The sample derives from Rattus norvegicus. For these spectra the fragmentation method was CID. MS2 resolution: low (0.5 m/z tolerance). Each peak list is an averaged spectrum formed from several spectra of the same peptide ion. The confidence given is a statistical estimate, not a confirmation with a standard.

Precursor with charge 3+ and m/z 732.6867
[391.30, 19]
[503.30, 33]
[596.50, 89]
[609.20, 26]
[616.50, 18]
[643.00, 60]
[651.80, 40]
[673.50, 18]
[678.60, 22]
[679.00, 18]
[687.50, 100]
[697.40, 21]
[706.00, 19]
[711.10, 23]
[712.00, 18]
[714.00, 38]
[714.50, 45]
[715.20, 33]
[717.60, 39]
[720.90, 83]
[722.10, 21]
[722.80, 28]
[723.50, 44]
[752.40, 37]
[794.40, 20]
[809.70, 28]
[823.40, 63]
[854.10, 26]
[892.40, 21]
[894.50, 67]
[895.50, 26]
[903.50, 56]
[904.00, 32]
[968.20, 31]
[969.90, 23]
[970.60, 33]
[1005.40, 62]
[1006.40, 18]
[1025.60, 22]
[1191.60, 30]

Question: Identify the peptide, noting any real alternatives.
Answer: EHDNIPADLPSIAADFVEDK (99%)

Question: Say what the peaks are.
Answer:
m/z 391.30: y3
m/z 503.30: b9++
m/z 596.50: y11++
m/z 609.20: b5
m/z 643.00: b12-H2O++
m/z 651.80: b12++
m/z 678.60: b13-H2O++
m/z 687.50: b13++
m/z 714.00: b14-H2O++
m/z 722.80: b14++
m/z 752.40: y6
m/z 794.40: y15++
m/z 823.40: y7
m/z 854.10: b16++
m/z 892.40: b8
m/z 894.50: y8
m/z 895.50: y8 isotope
m/z 903.50: b17++
m/z 968.20: b18++
m/z 1005.40: b9
m/z 1006.40: b9 isotope
m/z 1025.60: b19++
m/z 1191.60: y11

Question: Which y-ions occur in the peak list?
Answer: y3, y6, y7, y8, y11 and y15.

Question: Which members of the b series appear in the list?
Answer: b5, b8, b9, b12, b13, b14, b16, b17, b18 and b19.

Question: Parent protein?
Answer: Albumin (Alb, P02770), residues 318 to 337.